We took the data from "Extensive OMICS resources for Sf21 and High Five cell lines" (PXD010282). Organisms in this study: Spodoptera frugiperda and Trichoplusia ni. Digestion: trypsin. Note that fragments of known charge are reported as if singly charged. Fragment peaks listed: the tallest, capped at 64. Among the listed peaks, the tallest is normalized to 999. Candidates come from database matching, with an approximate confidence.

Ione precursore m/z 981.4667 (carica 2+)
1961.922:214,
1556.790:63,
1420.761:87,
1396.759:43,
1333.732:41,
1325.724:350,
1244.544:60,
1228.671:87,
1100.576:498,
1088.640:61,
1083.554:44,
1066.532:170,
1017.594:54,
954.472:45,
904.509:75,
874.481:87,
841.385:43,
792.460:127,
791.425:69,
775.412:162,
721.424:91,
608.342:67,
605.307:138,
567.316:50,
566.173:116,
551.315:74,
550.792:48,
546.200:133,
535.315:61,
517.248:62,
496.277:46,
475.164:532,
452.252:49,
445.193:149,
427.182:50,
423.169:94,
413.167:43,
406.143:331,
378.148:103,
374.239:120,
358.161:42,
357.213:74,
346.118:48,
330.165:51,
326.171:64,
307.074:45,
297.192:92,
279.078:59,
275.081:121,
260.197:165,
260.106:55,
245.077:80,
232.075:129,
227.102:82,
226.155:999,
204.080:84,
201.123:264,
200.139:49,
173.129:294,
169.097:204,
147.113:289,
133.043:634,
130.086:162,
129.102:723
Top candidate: C[+39.9949]YVC[+57.0215]APKPEVGLAC[+57.0215]NLK [leaning, 75%]
Neutral mass: 1960.919 Da
Fragment matches: {"y1-H2O": 129.10, "y1-NH3": 130.09, "immonium C(cam)": 133.04, "y1": 147.11, "y2": 260.20, "a2": 279.08, "int APK": 297.19, "b2": 307.07, "int PEV": 326.17, "int AC[+57.0215]N": 346.12, "y3-NH3": 357.21, "y3": 374.24, "a3": 378.15, "b3": 406.14, "int YVC[+57.0215]": 423.17, "int PKPE": 452.25, "int PEVGL": 496.28, "y4-NH3": 517.25, "y10(2+)": 550.79, "int PKPEV": 551.32, "b4": 566.17, "int PEVGLA": 567.32, "y5": 605.31, "int PKPEVG": 608.34, "y7": 775.41, "y8": 874.48, "y10-NH3": 1083.55, "y10": 1100.58, "y11": 1228.67, "b11": 1244.54, "y12": 1325.72, "y13": 1396.76, "y14": 1556.79, "parent": 1961.92}